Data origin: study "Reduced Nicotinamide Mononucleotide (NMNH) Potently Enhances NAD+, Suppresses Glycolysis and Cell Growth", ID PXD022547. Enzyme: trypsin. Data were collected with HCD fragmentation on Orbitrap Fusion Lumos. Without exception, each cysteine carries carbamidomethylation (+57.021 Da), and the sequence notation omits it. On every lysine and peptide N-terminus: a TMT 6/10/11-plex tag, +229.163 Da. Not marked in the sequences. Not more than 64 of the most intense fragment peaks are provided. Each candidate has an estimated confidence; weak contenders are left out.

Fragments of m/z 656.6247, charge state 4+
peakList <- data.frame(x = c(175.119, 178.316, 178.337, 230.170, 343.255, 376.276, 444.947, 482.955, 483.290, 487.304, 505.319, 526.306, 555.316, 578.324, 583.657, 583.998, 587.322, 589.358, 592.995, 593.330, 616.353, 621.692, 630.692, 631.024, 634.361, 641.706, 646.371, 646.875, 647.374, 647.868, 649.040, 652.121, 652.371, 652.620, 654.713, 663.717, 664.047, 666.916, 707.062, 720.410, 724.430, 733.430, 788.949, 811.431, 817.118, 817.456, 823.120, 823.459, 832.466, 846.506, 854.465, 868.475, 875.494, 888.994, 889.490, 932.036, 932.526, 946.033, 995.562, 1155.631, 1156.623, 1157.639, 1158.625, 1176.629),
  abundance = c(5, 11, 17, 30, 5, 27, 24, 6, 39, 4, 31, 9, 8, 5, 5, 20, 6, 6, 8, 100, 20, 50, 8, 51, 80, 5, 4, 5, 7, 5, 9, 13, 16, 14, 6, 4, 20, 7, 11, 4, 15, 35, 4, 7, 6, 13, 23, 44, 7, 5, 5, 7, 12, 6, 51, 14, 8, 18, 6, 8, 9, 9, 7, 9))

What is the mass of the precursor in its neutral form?
Applying (m/z − 1.00728) × 4 yields 2622.470 Da.

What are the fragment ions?
230.170 intact tag, 376.276 y1, 444.947 b5+++, 483.290 b6+++, 487.304 y2-H2O, 505.319 y2, 526.306 b7+++, 555.316 b8+++, 593.330 b9+++, 616.353 y3-H2O, 631.024 b10+++, 634.361 y3, 652.121 prec-H2O++++, 652.371 prec-NH3++++, 652.620 prec-NH3++++ isotope, 664.047 b11+++, 666.916 b5++, 707.062 b12+++, 724.430 b6++, 733.430 y4, 788.949 b7++, 823.459 b8-H2O++, 832.466 b8++, 846.506 y5, 889.490 b9++, 946.033 b10++, 995.562 b11++, 1158.625 y8-H2O, 1176.629 y8

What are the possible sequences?
CLKKDDESNLVEEK (confident)